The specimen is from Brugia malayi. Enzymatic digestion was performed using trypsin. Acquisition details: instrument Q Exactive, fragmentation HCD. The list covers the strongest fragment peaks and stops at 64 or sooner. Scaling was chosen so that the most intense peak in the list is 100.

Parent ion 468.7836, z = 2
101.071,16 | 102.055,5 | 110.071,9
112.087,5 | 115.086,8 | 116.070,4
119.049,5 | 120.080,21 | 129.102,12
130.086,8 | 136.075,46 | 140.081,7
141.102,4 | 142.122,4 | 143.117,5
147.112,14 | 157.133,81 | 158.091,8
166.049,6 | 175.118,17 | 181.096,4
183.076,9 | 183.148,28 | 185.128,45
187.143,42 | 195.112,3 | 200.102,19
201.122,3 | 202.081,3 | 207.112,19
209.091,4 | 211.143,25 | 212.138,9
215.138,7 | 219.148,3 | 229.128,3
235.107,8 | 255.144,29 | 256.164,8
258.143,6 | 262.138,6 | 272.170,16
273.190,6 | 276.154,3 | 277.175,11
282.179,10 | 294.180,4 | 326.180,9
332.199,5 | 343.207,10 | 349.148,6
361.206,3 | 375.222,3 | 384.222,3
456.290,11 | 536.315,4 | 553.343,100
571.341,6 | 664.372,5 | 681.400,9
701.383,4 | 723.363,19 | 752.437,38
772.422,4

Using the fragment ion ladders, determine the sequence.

Given a precursor m/z of 468.7836 and a charge of 2+, the neutral mass equals 935.553 Da.

y ladder from the C-terminus, baseline water + proton = 19.018:
y1 175.118: +156.100 = R
y2 272.170: +97.052 = P
y3 343.207: +71.037 = A
y4 456.290: +113.083 = L/I
y5 553.343: +97.053 = P
y6 681.400: +128.057 = Q
y7 752.437: +71.037 = A
From the final y ion to the whole peptide (MH+): 184.12 = a mass that would fit A + L/I

The b ladder begins at 1.007 (a proton) and is read from the N-terminus:
b2 185.128: +184.121 = a mass that would fit A + L/I
b3 256.164: +71.036 = A
b4 384.222: +128.058 = Q

Sequence with mass gaps: [184.121 Da]AQPLAPR. L stands for leucine or isoleucine, which have the same mass.

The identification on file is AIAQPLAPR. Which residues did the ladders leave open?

184.121: AI, 184.121 by calculation
The peptide's calculated mass is 935.555 Da.

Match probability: 99%
Ion assignments: 101.07 = immonium Q, 112.09 = immonium R-NH3, 157.13 = a2, 158.09 = y1-NH3, 175.12 = y1, 183.15 = internal PL-CO, 185.13 = b2, 200.10 = internal AQ, 211.14 = internal PL, 255.14 = y2-NH3, 256.16 = b3, 272.17 = y2, 277.18 = y5++, 282.18 = internal PLA, 326.18 = y3-NH3, 343.21 = y3, 384.22 = b4, 456.29 = y4, 536.32 = y5-NH3, 553.34 = y5, 664.37 = y6-NH3, 681.40 = y6, 752.44 = y7